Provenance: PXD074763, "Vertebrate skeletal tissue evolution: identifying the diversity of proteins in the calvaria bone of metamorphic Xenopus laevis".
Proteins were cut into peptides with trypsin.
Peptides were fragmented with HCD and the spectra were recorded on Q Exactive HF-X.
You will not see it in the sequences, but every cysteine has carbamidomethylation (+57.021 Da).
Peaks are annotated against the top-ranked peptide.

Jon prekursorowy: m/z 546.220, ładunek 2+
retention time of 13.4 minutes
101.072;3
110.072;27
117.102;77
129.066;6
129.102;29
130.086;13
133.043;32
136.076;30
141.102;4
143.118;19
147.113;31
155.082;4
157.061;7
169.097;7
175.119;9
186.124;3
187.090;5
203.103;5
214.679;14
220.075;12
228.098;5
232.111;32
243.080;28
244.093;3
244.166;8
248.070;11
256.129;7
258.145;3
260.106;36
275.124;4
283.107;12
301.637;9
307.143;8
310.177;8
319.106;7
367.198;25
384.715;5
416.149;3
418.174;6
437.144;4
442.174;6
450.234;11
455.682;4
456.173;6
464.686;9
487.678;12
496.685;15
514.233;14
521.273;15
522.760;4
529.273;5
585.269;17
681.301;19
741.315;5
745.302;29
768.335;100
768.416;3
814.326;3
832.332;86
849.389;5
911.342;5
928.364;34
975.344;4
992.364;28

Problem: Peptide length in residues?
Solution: The peptide has 9 residues.

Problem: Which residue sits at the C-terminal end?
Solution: Lysine, written K.

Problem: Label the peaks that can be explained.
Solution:
147.113 → y1
310.177 → y2
367.198 → y3
514.233 → y4
585.269 → y5
745.302 → y6
832.332 → y7
992.364 → y8
496.685 → y8^2
260.106 → b2
129.102 → y1-18
130.086 → y1-17
450.234 → y4-64
521.273 → y5-64
681.301 → y6-64
768.335 → y7-64
814.326 → y7-18
928.364 → y8-64
975.344 → y8-17
464.686 → y8-64^2
487.678 → y8-18^2
232.111 → a2
319.106 → int SCA
133.043 → imm(C(cam))
136.076 → imm(Y)

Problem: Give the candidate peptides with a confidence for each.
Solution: VCSCAM(+15.99)GYK
Estimated confidence: 0.99
Also possible: n/a

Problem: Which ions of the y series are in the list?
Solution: y1, y2, y3, y4, y5, y6, y7 and y8.

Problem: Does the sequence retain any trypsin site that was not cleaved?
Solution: No missed cleavages.

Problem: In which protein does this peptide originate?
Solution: Vitamin K-dependent protein C (XELAEV_18029874mg, A0A974HI22), residues 158 to 166.

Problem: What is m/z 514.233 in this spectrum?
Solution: The ion y4 gives the peak at m/z 514.233; it corresponds to the last 4 residues (MGYK), charge 1+.